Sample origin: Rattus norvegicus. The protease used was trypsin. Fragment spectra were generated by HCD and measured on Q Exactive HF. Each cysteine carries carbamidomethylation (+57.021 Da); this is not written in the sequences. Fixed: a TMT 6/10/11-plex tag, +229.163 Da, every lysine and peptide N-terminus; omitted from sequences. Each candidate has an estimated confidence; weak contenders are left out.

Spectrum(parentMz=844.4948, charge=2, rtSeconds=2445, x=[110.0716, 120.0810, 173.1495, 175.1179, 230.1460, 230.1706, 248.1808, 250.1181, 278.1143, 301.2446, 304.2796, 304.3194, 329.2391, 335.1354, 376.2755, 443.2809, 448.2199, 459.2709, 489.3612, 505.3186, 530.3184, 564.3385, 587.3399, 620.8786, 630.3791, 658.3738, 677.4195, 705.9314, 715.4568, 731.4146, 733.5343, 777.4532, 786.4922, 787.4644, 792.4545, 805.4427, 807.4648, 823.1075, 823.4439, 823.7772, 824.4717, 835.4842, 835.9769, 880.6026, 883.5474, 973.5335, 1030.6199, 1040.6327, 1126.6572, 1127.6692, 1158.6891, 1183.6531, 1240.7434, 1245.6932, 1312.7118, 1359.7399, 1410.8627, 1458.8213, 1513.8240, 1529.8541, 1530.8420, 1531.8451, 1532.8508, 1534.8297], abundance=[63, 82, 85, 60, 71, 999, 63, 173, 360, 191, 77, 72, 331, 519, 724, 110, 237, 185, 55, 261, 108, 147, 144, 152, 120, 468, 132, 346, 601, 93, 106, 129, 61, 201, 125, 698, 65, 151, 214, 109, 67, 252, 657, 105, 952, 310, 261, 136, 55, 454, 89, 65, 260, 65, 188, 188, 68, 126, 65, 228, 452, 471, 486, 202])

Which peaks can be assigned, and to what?
  230.17 cleaved tag
  883.55 y6
  376.28 y1
  805.44 b6
  835.98 precursor-NH3^2+
  715.46 y4
  658.37 b5
  329.24 b1
  973.53 b8
  1030.62 y7
  505.32 y2
  835.48 precursor-H2O^2+
  301.24 a1
  1312.71 b11
  1359.74 y11
  587.34 b4
  630.38 a5
  443.28 b2
  530.32 b3
  1158.69 y9
  120.08 immonium F
  1245.69 y10
  1183.65 b10
  786.49 y5

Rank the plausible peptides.
#1 VNSGAFPAPIEK	0.99